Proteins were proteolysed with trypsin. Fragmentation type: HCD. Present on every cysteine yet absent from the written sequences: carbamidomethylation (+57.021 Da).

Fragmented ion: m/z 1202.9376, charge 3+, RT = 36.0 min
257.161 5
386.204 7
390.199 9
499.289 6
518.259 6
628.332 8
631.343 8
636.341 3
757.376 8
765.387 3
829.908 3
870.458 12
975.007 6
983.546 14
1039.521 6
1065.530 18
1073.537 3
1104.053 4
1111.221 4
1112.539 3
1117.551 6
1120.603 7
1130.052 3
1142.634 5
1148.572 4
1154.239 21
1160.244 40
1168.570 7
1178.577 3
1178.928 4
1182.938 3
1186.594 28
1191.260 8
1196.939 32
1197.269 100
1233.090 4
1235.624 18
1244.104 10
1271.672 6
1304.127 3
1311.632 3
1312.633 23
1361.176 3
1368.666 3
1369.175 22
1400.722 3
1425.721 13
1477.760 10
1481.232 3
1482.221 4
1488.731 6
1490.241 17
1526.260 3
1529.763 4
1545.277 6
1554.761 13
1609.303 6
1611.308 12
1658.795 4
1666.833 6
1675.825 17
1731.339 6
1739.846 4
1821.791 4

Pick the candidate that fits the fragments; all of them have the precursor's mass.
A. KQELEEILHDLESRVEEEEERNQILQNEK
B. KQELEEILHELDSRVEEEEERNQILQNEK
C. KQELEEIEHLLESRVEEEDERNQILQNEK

KQELEEILHDLESRVEEEEERNQILQNEK (A). Ion types: b and y; matched: 41 for A, 38 for B and 24 for C.

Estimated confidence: confident
Matched peaks: 390.199 = y3; 518.259 = y4; 631.343 = y5; 1142.634 = y9; 1271.672 = y10; 636.341 = y10 2+; 1400.722 = y11; 1529.763 = y12; 765.387 = y12 2+; 1658.795 = y13; 829.908 = y13 2+; 1065.530 = y17 2+; 1130.052 = y18 2+; 1186.594 = y19 2+; 1244.104 = y20 2+; 1312.633 = y21 2+; 1369.175 = y22 2+; 1425.721 = y23 2+; 1490.241 = y24 2+; 1554.761 = y25 2+; 1611.308 = y26 2+; 1675.825 = y27 2+; 1117.551 = y27 3+; 1739.846 = y28 2+; 1160.244 = y28 3+; 257.161 = b2; 386.204 = b3; 499.289 = b4; 628.332 = b5; 757.376 = b6; 870.458 = b7; 983.546 = b8; 1120.603 = b9; 1235.624 = b10; 1477.760 = b12; 975.007 = b16 2+; 1039.521 = b17 2+; 1104.053 = b18 2+; 1168.570 = b19 2+; 1233.090 = b20 2+; 1488.731 = b24 2+; 1545.277 = b25 2+; 1609.303 = b26 2+; 1304.127 = y21-NH3 2+; 1481.232 = y24-H2O 2+; 1666.833 = y27-H2O 2+; 1731.339 = y28-NH3 2+; 1196.939 = parent-H2O 3+; 1197.269 = parent-NH3 3+